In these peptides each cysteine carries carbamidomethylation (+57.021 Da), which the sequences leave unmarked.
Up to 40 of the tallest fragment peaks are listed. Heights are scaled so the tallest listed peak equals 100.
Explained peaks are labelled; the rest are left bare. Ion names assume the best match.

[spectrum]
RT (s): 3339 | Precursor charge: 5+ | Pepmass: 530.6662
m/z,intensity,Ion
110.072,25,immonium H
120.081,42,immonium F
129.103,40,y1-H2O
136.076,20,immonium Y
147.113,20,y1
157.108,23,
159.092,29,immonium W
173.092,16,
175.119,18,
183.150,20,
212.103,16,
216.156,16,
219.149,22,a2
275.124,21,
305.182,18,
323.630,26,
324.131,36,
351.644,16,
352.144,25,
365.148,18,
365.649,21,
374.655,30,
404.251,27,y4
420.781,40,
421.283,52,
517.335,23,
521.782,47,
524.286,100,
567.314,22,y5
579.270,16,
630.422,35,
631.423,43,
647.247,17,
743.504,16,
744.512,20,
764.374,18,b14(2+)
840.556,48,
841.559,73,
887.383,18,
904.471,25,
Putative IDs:
#1 FVEDTKKGVHAEEGWPNSAYGVTK 60%
#2 another sequence or form 40%

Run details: In terms of species, the sample is from Mus musculus. Sample conditions: genotype: wild type; health: healthy. Cleaved with trypsin. MS instrument: Q Exactive HF-X | fragmentation: HCD.